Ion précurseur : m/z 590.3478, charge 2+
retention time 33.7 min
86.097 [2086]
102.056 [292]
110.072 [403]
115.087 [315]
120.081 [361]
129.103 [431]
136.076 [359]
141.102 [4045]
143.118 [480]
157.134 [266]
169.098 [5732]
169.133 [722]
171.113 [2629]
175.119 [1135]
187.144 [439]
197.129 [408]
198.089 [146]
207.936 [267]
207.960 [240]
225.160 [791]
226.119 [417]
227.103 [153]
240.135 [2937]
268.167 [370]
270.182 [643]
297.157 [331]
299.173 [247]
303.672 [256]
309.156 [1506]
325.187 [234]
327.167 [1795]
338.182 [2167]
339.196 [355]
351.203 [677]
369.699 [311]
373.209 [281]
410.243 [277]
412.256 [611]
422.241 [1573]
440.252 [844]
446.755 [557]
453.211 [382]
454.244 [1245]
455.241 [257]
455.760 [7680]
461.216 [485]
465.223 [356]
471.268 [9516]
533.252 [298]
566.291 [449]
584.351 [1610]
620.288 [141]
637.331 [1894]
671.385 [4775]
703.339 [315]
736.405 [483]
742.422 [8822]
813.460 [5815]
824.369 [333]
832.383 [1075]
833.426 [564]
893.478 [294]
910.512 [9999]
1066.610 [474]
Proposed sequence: IGVPAASIPQAR
Reliability: secure
PTMs: none
Elemental formula: C52H90N16O15
Matched intensity: 80%
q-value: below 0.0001
Neutral mass: 1178.681 Da
Order not fixed by the main ion series: P9-A11
Marked peaks: 86.097 (immonium L/I); 141.102 (internal-PA-28); 143.118 (a2); 169.098 (internal-PA); 169.133 (internal-VP-28); 171.113 (b2); 175.119 (y1); 197.129 (internal-VP); 226.119 (internal-PQ); 240.135 (internal-PAA); 268.167 (internal-VPA); 270.182 (b3); 297.157 (internal-PQA); 325.187 (internal-GVPA); 327.167 (internal-PAAS); 410.243 (internal-IPQA); 440.252 (internal-PAASI); 446.755 (y9-18^2+); 454.244 (y4-17); 455.760 (y9^2+); 471.268 (y4); 584.351 (y5); 671.385 (y6); 742.422 (y7); 813.460 (y8); 893.478 (y9-17); 910.512 (y9); 1066.610 (y11)

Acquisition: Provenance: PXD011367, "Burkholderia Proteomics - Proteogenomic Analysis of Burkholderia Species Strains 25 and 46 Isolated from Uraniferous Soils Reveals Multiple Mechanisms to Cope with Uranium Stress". In terms of species, the sample is from Burkholderia sp. H5.7(2011). Sample conditions: strain: SRS-46; genome: SAMN08567954; material: cells; treatment: untreated (no uranium); dose: 0 µM uranium; time: 1 day; medium: 4 M medium with 0.04% yeast extract. The peptides come from proteins digested with trypsin. Which instrument? Q Exactive.